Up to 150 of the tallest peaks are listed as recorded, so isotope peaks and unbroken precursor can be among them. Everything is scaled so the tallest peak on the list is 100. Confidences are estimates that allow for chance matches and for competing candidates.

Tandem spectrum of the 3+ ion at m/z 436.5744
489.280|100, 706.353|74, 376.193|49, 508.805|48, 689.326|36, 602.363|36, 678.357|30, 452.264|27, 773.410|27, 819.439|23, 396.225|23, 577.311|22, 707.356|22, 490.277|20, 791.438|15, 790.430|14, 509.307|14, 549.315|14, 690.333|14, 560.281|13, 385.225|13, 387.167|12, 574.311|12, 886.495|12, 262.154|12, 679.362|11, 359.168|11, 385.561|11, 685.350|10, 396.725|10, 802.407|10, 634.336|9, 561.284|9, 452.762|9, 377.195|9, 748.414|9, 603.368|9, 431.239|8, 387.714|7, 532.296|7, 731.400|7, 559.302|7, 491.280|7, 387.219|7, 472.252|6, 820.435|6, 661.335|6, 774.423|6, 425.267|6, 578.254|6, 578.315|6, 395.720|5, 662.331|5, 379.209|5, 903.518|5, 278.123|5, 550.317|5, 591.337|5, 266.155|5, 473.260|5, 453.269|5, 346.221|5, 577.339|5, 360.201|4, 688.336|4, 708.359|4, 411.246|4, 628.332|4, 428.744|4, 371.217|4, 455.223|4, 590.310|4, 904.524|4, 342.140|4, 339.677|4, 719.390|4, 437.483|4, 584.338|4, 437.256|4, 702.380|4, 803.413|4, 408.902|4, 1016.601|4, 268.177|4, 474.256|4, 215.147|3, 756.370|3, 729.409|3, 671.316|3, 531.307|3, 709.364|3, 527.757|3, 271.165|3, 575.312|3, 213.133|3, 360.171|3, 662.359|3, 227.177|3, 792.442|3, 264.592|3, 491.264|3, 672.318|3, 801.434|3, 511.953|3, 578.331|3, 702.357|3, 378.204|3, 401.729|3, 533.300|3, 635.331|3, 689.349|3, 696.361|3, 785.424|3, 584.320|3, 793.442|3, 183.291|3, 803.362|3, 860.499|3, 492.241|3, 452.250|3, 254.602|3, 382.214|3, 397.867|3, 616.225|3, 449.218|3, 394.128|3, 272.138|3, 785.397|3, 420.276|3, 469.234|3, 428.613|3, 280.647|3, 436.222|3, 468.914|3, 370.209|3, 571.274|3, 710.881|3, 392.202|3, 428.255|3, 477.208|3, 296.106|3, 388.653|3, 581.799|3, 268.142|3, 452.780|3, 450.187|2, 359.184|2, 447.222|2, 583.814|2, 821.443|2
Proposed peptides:
1. KRYEEILNSR (99%)
Mods: none | Elemental formula: C56H94N18O18 | Theoretical neutral mass: 1306.6993 Da | Mass error: +1.5 ppm | Bond coverage: 6 of 9 | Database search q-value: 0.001 | Neutral mass: 1306.701 Da | Order not shown by the fragments: R2-E4, S9-R10
Labelled peaks:
int IL: 227.177
y2: 262.154
b2-NH3: 268.177
b4-NH3²⁺: 280.647
y3-NH3: 359.168
y3-NH3 13C: 360.171
y3: 376.193
y3 13C: 377.195
a3: 420.276
int ILNS: 428.255
b3-NH3: 431.239
int RYE: 449.218
y4-NH3: 472.252
y4: 489.280
a4: 549.315
a4 13C: 550.317
b4-H2O: 559.302
b4-NH3: 560.281
b4-NH3 13C: 561.284
b4: 577.311
int RYEE: 578.254
b4 13C: 578.315
y9-NH3²⁺: 581.799
y9²⁺: 590.310
y5: 602.363
y5 13C: 603.368
a5: 678.357
a5 13C: 679.362
b5-H2O: 688.336
b5-NH3: 689.326
b5-NH3 13C: 690.333
b5: 706.353
b5 13C: 707.356
b5 13C2: 708.359
b5 13C3: 709.364
y6: 731.400
a6: 791.438
a6 13C: 792.442
a6 13C2: 793.442
b6-H2O: 801.434
b6-NH3: 802.407
b6-NH3 13C: 803.413
b6: 819.439
b6 13C: 820.435
b6 13C2: 821.443

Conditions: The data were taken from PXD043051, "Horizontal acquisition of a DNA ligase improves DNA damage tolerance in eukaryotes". Species: Adineta vaga. Digestion: trypsin. Run on timsTOF Pro.